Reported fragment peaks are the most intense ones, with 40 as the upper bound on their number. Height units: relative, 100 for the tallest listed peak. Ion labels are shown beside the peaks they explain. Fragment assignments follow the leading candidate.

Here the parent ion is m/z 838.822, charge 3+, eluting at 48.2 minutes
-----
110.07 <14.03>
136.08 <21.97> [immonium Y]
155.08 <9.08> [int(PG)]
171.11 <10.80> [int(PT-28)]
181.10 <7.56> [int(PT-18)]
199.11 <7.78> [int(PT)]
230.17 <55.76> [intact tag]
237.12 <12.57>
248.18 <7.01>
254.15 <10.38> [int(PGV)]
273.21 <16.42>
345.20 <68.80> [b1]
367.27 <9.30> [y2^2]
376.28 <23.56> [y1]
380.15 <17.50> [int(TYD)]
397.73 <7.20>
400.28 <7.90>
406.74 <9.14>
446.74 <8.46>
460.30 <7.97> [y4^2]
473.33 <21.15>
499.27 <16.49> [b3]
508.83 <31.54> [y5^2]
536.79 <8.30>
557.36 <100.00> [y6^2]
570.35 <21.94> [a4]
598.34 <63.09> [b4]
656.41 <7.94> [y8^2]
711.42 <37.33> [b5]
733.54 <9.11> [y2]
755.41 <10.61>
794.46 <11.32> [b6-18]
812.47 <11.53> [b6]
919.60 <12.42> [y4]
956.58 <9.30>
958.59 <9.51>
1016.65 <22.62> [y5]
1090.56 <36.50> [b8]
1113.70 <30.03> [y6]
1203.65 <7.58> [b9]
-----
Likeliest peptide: [TMT6plex]-DPGVITYDLPTPPGEK[TMT6plex]K[TMT6plex]
Match probability: 0.99
Alternative assignments: none
Intensity explained: 83%; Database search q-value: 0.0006; Source protein: Valine--tRNA ligase (Vars1, Q9Z1Q9); Position in protein: 273-289; Stretches of unproven order: P2-G3, Y7-D8, P10-T11, G14-E15

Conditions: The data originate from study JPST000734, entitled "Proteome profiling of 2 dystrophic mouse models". Organism: Mus musculus. Experimental condition: strain: C57BL/6 background; material: tibialis anterior muscle; health: mixed: healthy and Duchenne muscular dystrophy models; time: 16 weeks of age; multiplexed genotypes: wild type, mdx, mdx52 (3 mice each); fraction: IEF fraction 46. The peptides come from proteins digested with trypsin. Setup: Q Exactive, HCD.